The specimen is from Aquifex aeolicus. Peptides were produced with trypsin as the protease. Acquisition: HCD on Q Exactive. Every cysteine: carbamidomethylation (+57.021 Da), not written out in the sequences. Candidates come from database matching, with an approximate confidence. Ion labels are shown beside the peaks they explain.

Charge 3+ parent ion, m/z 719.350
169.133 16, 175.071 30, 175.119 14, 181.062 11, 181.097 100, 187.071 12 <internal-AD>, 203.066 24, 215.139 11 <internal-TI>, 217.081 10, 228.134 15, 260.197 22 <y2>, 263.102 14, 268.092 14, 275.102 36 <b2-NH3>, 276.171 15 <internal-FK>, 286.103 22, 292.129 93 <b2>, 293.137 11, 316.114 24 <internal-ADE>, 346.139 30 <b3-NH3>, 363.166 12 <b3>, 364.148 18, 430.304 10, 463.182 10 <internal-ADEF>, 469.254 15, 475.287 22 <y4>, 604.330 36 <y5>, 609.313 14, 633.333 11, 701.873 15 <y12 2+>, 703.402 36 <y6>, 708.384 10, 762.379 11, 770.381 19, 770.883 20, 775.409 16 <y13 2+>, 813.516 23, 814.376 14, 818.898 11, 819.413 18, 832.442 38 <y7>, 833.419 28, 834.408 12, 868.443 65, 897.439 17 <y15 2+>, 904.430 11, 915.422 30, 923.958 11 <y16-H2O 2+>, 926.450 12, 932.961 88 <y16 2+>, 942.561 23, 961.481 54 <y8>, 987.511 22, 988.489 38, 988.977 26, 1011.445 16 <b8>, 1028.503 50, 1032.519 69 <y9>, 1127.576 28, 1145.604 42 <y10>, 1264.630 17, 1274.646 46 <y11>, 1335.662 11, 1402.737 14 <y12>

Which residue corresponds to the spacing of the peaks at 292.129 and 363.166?
Peak-to-peak difference 71.037; matches alanine (A), residue mass 71.037.

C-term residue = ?
Lysine, symbol K.

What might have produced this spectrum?
YQADEFKELAEEVENTIK (confidence 0.99)